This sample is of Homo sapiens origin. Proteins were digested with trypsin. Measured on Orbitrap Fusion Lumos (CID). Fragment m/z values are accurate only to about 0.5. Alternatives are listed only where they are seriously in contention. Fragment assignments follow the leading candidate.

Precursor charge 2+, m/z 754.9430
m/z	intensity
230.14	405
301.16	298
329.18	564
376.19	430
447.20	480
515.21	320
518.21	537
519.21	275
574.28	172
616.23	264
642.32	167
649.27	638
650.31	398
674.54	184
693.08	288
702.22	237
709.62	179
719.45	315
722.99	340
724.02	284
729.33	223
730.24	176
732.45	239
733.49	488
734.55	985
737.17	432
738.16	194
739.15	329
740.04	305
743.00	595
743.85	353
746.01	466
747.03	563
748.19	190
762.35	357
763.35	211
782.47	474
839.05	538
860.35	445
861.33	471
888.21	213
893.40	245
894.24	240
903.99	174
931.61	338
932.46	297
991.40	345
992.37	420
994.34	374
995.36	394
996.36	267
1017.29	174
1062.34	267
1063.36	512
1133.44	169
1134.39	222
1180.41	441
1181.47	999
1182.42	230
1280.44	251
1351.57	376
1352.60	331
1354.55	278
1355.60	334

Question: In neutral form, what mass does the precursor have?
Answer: The value is 1507.871 Da, the product of (m/z − 1.00728) and 2.

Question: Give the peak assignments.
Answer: 376.19 = y1; 447.20 = y2; 518.21 = y3; 649.27 = y4; 762.35 = y5; 893.40 = y6; 994.34 = y7; 1180.41 = y8; 329.18 = b1; 515.21 = b2; 616.23 = b3; 860.35 = b5; 991.40 = b6; 1062.34 = b7; 1133.44 = b8; 729.33 = b4-H2O; 301.16 = a1; 746.01 = p-H2O 2+; 763.35 = y5 isotope

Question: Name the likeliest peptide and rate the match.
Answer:
* (tmt)-VWTMLMAAK(tmt) [99%]

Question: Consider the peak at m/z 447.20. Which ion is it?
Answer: The peak at m/z 447.20 is y2: the last 2 residues (AK), charge 1+.

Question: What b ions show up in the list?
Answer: b1, b2, b3, b5, b6, b7 and b8.

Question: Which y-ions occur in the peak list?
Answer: y1, y2, y3, y4, y5, y6, y7 and y8.

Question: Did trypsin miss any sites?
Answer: No site was missed.